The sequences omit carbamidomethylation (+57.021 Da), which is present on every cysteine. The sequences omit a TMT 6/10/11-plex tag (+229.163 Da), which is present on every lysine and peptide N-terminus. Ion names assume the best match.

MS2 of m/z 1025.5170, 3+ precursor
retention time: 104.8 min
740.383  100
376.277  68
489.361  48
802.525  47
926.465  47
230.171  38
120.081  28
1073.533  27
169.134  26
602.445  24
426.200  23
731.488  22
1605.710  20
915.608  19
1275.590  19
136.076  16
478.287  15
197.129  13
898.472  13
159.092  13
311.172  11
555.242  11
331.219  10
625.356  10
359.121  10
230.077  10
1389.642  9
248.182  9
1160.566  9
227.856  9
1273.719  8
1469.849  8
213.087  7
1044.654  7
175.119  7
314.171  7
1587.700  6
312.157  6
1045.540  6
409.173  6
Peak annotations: y1 376.277; y2 489.361; y3 602.445; y4 731.488; y5 802.525; y6 915.608; y7 1044.654; y9 1273.719; y11 1469.849; b1 331.219; b2 478.287; b3 625.356; b4 740.383; b5 926.465; b6 1073.533; b7 1160.566; b8 1275.590; b9 1389.642; b11 1605.710; b11-H2O 1587.700; a5 898.472; a6 1045.540; int PV-CO 169.134; int PV 197.129; int DP 213.087; int DN 230.077; int PVN 311.172; int DPV 312.157; int EIA 314.171; int NDE 359.121; int DPVN 426.200; int PVNDE 555.242; immonium F 120.081; immonium W 159.092; tag ion 230.171
Peptide matches:
  TFFDWFSDNTDPVNDEIAELIK (prob. 99%)
Modified residues: only the fixed ones | Elemental formula: C136[13C]8H210N28[15N]2O44 | Matched intensity: 94% | Bond coverage: 18 of 21 | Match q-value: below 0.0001 | From protein: Protein SET (Set, P53997) | Measured neutral mass: 3073.529 Da | Stretches of unproven order: T10-D11, P12-V13, N14-D15

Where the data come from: The sample was obtained from Drosophila melanogaster. Peptides were produced with trypsin as the protease. Fragmentation was done with HCD.